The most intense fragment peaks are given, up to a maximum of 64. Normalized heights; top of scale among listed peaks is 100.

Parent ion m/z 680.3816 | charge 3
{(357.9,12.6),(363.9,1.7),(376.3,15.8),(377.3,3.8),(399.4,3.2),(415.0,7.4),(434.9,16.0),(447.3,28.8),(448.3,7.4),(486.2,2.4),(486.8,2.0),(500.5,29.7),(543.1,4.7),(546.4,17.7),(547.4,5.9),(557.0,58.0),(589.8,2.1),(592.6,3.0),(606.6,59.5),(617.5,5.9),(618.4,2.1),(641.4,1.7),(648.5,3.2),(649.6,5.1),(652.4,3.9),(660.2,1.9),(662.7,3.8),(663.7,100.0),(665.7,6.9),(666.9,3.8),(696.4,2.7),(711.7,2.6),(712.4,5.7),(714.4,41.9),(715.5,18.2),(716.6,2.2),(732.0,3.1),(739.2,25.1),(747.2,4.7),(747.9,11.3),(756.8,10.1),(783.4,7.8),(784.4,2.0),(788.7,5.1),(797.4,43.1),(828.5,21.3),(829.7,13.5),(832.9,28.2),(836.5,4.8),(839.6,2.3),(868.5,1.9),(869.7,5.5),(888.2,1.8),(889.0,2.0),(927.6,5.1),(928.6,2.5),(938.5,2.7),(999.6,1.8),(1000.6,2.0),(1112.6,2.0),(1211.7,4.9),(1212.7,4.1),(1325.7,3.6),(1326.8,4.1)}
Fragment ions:
m/z 376.3: y1 +K(+229.16)
m/z 447.3: y2 +A
m/z 546.4: y3 +V
m/z 617.5: y4 +A
m/z 714.4: y5 +P
m/z 357.9: y5++
m/z 828.5: y6 +N
m/z 415.0: y6++
m/z 927.6: y7 +V
m/z 756.8: y13++
m/z 797.4: b5
m/z 399.4: b5++
m/z 868.5: b6 +A
m/z 434.9: b6++
m/z 999.6: b7 +M
m/z 500.5: b7++
m/z 1112.6: b8 +L
m/z 557.0: b8++
m/z 1211.7: b9 +V
m/z 606.6: b9++
m/z 1325.7: b10 +N
m/z 663.7: b10++
m/z 832.9: b14++
m/z 377.3: y1 isotope
m/z 448.3: y2 isotope
m/z 547.4: y3 isotope
m/z 618.4: y4 isotope
m/z 715.5: y5 isotope
m/z 829.7: y6 isotope
m/z 928.6: y7 isotope
m/z 1212.7: b9 isotope
Assignment: (+229.16)-HC(+57.02)QAAAMLVNPAVAK(+229.16)
ID confidence: firm
Modified residues: a TMT 6/10/11-plex tag on the N-terminus, carbamidomethylation on C2 and a TMT 6/10/11-plex tag on K15
Calculated mass: 2038.1222 Da
Error: +0.4 ppm
Intensity explained: 80%

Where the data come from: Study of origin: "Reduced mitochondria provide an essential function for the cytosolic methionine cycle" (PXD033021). Source species: Paratrimastix pyriformis. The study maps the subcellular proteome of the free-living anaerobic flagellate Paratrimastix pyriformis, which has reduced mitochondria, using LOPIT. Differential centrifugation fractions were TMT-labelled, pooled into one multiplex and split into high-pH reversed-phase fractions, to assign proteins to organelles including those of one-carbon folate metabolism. Sample details: material: cells; tmt channels: differential centrifugation subcellular fractions (LOPIT). The protein sample was treated with trypsin for digestion. MS/MS on Orbitrap Fusion, fragmentation by CID. Fragment m/z values are accurate only to about 0.5.